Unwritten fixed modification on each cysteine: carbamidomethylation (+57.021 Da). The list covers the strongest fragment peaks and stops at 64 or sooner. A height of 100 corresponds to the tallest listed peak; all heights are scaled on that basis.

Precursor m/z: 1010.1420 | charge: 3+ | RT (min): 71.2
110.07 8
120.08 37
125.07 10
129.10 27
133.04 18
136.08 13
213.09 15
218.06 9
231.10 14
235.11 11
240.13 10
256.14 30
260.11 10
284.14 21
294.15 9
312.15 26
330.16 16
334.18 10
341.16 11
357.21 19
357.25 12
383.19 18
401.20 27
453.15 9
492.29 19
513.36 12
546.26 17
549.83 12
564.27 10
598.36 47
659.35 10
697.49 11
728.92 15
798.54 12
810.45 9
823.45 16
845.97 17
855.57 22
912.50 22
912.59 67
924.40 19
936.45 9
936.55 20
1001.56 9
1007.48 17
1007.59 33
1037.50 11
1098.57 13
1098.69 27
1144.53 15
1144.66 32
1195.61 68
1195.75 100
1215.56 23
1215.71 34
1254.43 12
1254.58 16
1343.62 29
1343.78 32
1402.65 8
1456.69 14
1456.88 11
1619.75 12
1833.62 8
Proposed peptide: KEVCYEDLGCFSDTEPWGGTAIRPLK
Probability correct: 60%
Next best: none found
Precursor neutral mass: 3027.404 Da
Fragment assignments: 598.36 -> y11++ | 120.08 -> immonium F | 129.10 -> y1-H2O | 357.21 -> b3 | 136.08 -> immonium Y | 357.25 -> y3 | 549.83 -> y10++ | 798.54 -> y7 | 513.36 -> y4 | 697.49 -> y6 | 240.13 -> b2-H2O

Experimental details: Organism of origin: Homo sapiens. Sample details: clinical group: histologically normal; time: adult; material: pancreas; extract: SDS-PAGE gel protein fractionation; method: gel fractionation, LTQ Orbitrap Elite; fraction: 14. Acquired with HCD fragmentation.